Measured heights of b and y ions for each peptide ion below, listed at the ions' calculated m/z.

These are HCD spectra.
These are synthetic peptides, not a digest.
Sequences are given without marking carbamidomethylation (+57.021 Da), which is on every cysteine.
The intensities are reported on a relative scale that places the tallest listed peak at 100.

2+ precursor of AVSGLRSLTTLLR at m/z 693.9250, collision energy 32
171.113	27	b2
175.119	100	y1
258.145	11	b3
288.203	8	y2
315.166	5	b4
401.287	4	y3
428.250	3	b5
480.303	2	y8++
493.785	2	b10++
502.335	5	y4
536.846	2	y9++
565.356	6	y10++
584.352	10	b6
603.382	16	y5
608.872	8	y11++
658.406	2	y12++
716.466	13	y6
784.468	5	b8
803.499	38	y7
885.515	8	b9
986.563	20	b10
1099.647	34	b11
1212.731	41	b12

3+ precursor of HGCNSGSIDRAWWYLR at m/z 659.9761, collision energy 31
175.119	17	y1
195.088	22	b2
451.266	3	y3
525.785	15	y7++
556.193	2	b5
637.346	3	y4
700.247	2	b7
711.867	6	y11++
755.383	9	y12++
764.331	3	b13++
812.405	14	y13++
823.425	6	y5
845.863	3	b14++
892.420	40	y14++
894.462	5	y6
902.405	5	b15++
920.931	100	y15++

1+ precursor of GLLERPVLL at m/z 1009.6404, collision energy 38
171.113	30	b2
245.186	25	y2
284.197	57	b3
413.239	18	b4
441.307	28	y4
569.341	100	b5
597.408	38	y5
726.451	9	y6
765.462	11	b7
878.546	8	b8

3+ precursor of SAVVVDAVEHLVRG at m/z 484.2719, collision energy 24
159.076	25	b2
232.140	2	y2
258.145	26	b3
291.180	1	y5++
331.209	2	y3
355.701	1	y6++
357.213	8	b4
405.235	2	y7++
440.754	8	y8++
444.293	2	y4
456.282	2	b5
498.267	24	y9++
547.801	96	y10++
581.352	5	y5
597.336	100	y11++
646.870	64	y12++
682.388	2	y13++
710.394	7	y6
809.463	3	y7
880.500	1	y8
995.527	5	y9
1094.595	2	y10

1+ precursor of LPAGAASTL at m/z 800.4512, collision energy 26
211.144	11	b2
233.150	4	y2
282.181	8	b3
320.182	4	y3
339.203	13	b4
391.219	1	y4
410.240	58	b5
462.256	2	y5
481.277	100	b6
519.277	15	y6
568.309	45	b7
590.314	8	y7
669.357	44	b8
687.367	62	y8

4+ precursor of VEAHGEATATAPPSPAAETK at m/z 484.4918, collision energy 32
147.113	60	y1
229.118	23	b2
248.160	30	y2
308.669	45	y6++
400.711	15	y8++
433.704	34	b9++
437.214	21	b4
448.240	22	y4
449.237	65	y9++
484.228	100	b10++
519.746	22	b11++
616.330	52	y6
623.278	34	b6
694.315	76	b7
703.362	18	y7
795.363	61	b8
800.415	80	y8
866.400	46	b9
1038.485	16	b11

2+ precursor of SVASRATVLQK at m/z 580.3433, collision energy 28
147.113	100	y1
187.108	10	b2
258.145	22	b3
275.171	11	y2
388.255	13	y3
487.293	7	y9++
501.278	4	b5
572.315	20	b6
673.363	9	b7
772.431	44	b8
885.515	69	b9
902.542	6	y8
973.579	13	y9
1013.574	74	b10

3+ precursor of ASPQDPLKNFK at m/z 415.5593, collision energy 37
147.113	40	y1
159.076	65	b2
294.181	35	y2
373.732	47	y6++
408.224	77	y3
536.319	68	y4
543.801	10	y9++
649.403	33	y5
746.456	100	y6
861.483	23	y7
989.541	7	y8

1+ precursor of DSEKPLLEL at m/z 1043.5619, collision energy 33
132.102	1	y1
203.066	6	b2
261.145	6	y2
332.109	10	b3
374.229	19	y3
460.204	14	b4
487.313	3	y4
557.257	20	b5
584.365	100	y5
670.341	21	b6
712.460	15	y6
783.425	25	b7
841.503	1	y7
912.467	13	b8
928.535	3	y8